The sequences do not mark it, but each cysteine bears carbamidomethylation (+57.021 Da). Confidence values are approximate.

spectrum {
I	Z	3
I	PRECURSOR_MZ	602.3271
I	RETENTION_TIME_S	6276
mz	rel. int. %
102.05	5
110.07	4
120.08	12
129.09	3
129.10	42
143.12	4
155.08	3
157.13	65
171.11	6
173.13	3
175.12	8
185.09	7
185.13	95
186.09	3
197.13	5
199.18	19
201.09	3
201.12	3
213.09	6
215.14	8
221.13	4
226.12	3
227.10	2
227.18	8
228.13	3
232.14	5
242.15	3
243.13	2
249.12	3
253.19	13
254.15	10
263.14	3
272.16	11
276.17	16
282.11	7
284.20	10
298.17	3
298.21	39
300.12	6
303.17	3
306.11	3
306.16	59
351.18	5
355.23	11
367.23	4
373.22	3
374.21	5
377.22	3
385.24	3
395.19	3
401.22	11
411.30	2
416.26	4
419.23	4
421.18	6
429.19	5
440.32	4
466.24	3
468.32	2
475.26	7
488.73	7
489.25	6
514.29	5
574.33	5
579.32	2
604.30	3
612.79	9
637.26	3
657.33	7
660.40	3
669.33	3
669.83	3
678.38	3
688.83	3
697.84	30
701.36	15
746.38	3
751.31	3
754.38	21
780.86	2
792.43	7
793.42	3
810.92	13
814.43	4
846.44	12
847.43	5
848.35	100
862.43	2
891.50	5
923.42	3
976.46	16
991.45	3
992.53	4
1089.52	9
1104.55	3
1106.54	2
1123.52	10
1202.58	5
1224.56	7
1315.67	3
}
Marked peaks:
120.08 → Imm-F
143.12 → internal LG-CO
157.13 → a2
171.11 → internal LG
175.12 → y1
185.13 → b2
197.13 → internal LT-H2O
199.18 → internal IL-CO
215.14 → internal LT
221.13 → internal TF-CO
227.18 → internal IL
249.12 → internal TF
254.15 → internal GLT-H2O
272.16 → internal GLT
276.17 → internal FK
284.20 → internal ILG
298.21 → b3
306.16 → y2
355.23 → internal AILG
373.22 → internal FKP
377.22 → internal TFK
385.24 → internal LGLT
411.30 → b4
419.23 → internal GLTF
421.18 → y3
440.32 → a5
468.32 → b5
488.73 → y8 2+
612.79 → y10 2+
637.26 → y5
669.33 → y11 2+
669.83 → y11 2+ iso1
688.83 → y12-H2O 2+
697.84 → y12 2+
751.31 → y6
754.38 → y13 2+
810.92 → y14 2+
846.44 → y15 2+
848.35 → y7
976.46 → y8
1123.52 → y9
1224.56 → y10
Candidates:
1) IAILGLTFKPNTDDMR: 99%
Mods: none
Elemental formula: C80H133N21O24S
Calculated mass: 1803.9553 Da
Mass error: +2.3 ppm
Share of listed intensity explained: 69%
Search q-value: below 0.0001
Order not shown by the fragments: T12-D13

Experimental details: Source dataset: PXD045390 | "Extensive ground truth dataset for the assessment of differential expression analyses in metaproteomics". Proteins were proteolysed with trypsin. Peptides were fragmented with HCD and the spectra were recorded on Orbitrap Exploris 480.